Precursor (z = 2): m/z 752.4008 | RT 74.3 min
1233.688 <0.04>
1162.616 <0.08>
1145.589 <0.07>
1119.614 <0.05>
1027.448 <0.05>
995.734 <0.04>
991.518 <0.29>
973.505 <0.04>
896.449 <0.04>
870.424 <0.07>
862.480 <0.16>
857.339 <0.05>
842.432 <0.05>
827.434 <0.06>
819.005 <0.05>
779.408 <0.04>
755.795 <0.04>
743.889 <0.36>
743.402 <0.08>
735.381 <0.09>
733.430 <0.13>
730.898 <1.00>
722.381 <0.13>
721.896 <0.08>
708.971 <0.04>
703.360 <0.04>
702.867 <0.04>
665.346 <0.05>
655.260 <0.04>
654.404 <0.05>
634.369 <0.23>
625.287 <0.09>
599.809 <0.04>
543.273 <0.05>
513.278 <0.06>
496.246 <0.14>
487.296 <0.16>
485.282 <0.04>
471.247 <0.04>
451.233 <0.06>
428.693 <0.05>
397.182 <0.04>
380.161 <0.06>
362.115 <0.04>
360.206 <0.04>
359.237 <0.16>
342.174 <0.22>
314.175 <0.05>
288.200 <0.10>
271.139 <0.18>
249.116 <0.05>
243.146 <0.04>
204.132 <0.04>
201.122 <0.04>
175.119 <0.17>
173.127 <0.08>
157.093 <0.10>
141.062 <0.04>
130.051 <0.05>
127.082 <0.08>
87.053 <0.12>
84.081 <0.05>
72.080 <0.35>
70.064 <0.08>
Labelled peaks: immonium V at 72.080; y1+ at 175.119; a3+ at 243.146; b3+ at 271.139; y2+ at 288.200; b4+ at 342.174; y3+ at 359.237; a5+ at 485.282; y4+ at 487.296; b5-NH3+ at 496.246; b5+ at 513.278; b6-NH3+ at 625.287; y5+ at 634.369; b12++ at 665.346; y12++ at 702.867; y6+ at 733.430; parent-H2O++ at 743.402; parent-NH3++ at 743.889; a8+ at 842.432; y7+ at 862.480; b8+ at 870.424; y8-H2O+ at 973.505; y8+ at 991.518; y9-NH3+ at 1145.589; y9+ at 1162.616
Candidate peptides:
  VGNAK[Carbamyl]EEVFQALR	highly likely, 90%
Mods: carbamylation on K5; Chemical formula: C65H106N20O21; Monoisotopic mass: 1502.7841 Da; Explained intensity: 52%; Bonds covered: 11 of 12; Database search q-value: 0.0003; Source protein: Extracellular solute-binding protein (rbsB-2, I3R826); Location: 74-86; Protein's organism: Haloferax mediterranei

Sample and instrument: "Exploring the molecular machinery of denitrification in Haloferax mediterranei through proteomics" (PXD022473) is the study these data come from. Taxonomy: Haloferax mediterranei ATCC 33500. Membrane pellet solubilised with Triton X-100, enriched by DEAE-Sepharose then Q-Sepharose; TCA precipitation, reduction, alkylation, trypsin in-solution digestion, C18 desalting; Agilent 1290 LC with AdvanceBio peptide mapping column, 6550 QTOF, positive ESI, Auto MS/MS top 20. Recorded for this sample: strain: R-4 (ATCC 33500); material: membrane fraction (detergent micelles); genotype: wild type; treatment: anaerobic with 50 mM nitrate (denitrifying); time: 6 days anaerobic incubation; medium: 20% salt water with 0.5% yeast extract; extract: Triton X-100 solubilised membrane proteins; method: reversed-phase peptide LC, positive ESI QTOF, Auto MS/MS. The protein sample was treated with trypsin for digestion. Fragmentation mode: CID.